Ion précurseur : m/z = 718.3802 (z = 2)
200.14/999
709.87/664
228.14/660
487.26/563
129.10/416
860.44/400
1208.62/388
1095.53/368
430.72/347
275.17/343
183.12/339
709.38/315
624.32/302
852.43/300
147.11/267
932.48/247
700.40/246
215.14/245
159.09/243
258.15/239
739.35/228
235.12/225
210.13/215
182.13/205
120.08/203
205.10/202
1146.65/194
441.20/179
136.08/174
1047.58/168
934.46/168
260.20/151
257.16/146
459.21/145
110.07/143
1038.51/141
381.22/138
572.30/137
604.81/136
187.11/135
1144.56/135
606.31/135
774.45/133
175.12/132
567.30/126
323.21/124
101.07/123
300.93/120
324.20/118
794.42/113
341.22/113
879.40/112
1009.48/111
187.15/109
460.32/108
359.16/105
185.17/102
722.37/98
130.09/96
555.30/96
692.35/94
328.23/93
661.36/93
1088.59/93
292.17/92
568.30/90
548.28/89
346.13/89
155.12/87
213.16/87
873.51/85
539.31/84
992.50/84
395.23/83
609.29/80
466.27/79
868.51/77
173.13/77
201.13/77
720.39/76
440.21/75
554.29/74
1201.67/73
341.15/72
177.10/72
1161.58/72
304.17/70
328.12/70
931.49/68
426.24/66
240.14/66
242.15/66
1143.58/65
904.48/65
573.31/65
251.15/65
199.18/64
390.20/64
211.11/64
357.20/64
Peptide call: QVLGWLDHPDQK
Match confidence: 99%
Mods: none; Cleavages seen: 10 of 11; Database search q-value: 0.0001; Precursor neutral mass: 1434.746 Da; Order taken from the database: Q1-V2
Assigned peaks: y1 147.11 | y2 275.17 | y3 390.20 | y4 487.26 | y5 624.32 | y6 739.35 | y7 852.43 | y8 1038.51 | y9 1095.53 | y10 1208.62 | y10++ 604.81 | b2 228.14 | b3 341.22 | b10 1161.58 | y1-H2O 129.10 | y1-NH3 130.09 | y2-H2O 257.16 | y2-NH3 258.15 | y5-H2O 606.31 | b2-H2O 210.13 | b2-NH3 211.11 | b3-H2O 323.21 | b3-NH3 324.20 | b4-NH3 381.22 | b5-NH3 567.30 | b7-H2O 794.42 | b8-H2O 931.49 | b8-NH3 932.48 | b10-NH3 1144.56 | a1 101.07 | a2 200.14 | precursor-H2O++ 709.38 | precursor-NH3++ 709.87 | int. VL-CO 185.17 | int. VL 213.16 | int. HP 235.12 | int. PDQ 341.15 | int. LGW 357.20 | imm(H) 110.07 | imm(W) 159.09

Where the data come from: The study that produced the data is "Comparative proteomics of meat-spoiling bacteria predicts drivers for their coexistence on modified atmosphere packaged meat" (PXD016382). Sample conditions: material: bacterial cells; medium: meat simulation medium; time: exponential growth phase. Digestion was done with trypsin. Fragment spectra were generated by HCD and measured on Q Exactive HF-X.